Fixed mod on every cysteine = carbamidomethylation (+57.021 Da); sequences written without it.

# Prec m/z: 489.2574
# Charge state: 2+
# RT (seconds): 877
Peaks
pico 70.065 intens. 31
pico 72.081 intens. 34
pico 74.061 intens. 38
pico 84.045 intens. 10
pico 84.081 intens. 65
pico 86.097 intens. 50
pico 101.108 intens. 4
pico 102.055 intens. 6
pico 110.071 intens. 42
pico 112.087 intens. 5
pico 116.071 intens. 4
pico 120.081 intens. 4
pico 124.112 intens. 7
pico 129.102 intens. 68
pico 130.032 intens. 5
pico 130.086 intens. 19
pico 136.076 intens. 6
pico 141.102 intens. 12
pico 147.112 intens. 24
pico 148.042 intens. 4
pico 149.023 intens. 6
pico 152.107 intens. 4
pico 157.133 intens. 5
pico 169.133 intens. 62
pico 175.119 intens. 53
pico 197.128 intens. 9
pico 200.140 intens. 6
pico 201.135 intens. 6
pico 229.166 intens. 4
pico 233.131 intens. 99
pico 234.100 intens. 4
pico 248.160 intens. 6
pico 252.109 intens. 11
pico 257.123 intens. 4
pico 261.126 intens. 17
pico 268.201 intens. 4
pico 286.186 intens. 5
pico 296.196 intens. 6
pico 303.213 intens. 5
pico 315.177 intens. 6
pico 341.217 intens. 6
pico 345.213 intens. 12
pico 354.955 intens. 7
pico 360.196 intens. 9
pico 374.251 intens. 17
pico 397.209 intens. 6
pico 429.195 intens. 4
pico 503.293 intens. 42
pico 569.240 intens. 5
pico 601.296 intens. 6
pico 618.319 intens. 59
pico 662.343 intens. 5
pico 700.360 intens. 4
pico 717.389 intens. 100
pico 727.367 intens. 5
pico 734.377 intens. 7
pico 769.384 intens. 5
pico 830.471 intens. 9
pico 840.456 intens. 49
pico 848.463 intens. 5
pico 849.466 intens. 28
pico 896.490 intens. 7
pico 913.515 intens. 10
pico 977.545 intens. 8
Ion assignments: 72.081 = immonium V | 84.045 = immonium E-H2O | 84.081 = immonium K-NH3 | 86.097 = immonium L/I | 101.108 = immonium K | 102.055 = immonium E | 112.087 = immonium R-NH3 | 175.119 = y1+ | 197.128 = b2-CH4SO+ | 200.140 = int(AK) | 233.131 = a2+ | 261.126 = b2+ | 286.186 = y2-NH3+ | 296.196 = b3-CH4SO+ | 303.213 = y2+ | 360.196 = b3+ | 374.251 = y3+ | 503.293 = y4+ | 601.296 = y5-NH3+ | 618.319 = y5+ | 700.360 = y6-NH3+ | 717.389 = y6+ | 830.471 = y7+
Leading candidate: M[Oxidation]IVDEAKR
Estimated confidence: near certain
Alternatives: none
Precursor mass error: -0.9 ppm; Matched intensity: 53%; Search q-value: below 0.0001; Order not shown by the fragments: none

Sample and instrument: The sample under study is from Schistosoma mansoni. The sample: material: male head; time: adult, 45 days after mouse infection; sex: male. Proteins were digested with trypsin.